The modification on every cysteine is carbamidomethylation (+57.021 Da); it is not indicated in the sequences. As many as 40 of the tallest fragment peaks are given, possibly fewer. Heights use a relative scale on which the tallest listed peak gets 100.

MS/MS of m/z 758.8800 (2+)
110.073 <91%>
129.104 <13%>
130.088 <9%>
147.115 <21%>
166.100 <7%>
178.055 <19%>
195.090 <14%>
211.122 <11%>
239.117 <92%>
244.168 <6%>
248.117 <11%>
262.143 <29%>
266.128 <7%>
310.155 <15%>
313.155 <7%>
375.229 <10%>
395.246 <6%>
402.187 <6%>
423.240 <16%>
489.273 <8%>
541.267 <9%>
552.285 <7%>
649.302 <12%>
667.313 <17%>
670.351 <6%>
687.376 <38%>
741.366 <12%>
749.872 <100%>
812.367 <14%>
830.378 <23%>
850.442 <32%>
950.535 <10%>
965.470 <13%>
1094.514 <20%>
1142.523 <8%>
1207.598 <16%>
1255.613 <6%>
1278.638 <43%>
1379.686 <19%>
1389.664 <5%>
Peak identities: 749.872 -> parent-H2O++ | 239.117 -> b2+ | 110.073 -> imm H | 1278.638 -> y11+ | 687.376 -> y6+ | 850.442 -> y7+ | 262.143 -> y2+ | 830.378 -> b7+ | 147.115 -> y1+ | 1094.514 -> y9+ | 1379.686 -> y12+ | 667.313 -> b6+ | 423.240 -> b4+ | 1207.598 -> y10+ | 310.155 -> b3+ | 812.367 -> b7-H2O+ | 965.470 -> y8+ | 129.104 -> y1-H2O+ | 649.302 -> b6-H2O+ | 211.122 -> a2+ | 375.229 -> y3+ | 541.267 -> int PTNID | 130.088 -> y1-NH3+ | 1142.523 -> b10+ | 489.273 -> y4+ | 313.155 -> int PTN | 552.285 -> b5+ | 670.351 -> y6-NH3+ | 395.246 -> a4+ | 1255.613 -> b11+
Candidates:
- HTAIEDYPTNIDK, 99%
Modifications: none; Chemical formula: C66H101N17O24; Error: +16.4 ppm; Bond coverage: 11 of 12; Residues whose order the peaks leave open: P8-T9

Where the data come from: Sample details: material: bacterial cells; medium: meat simulation medium; time: exponential growth phase. Proteolysis: trypsin. The instrument was Q Exactive HF-X, and the fragmentation method was HCD.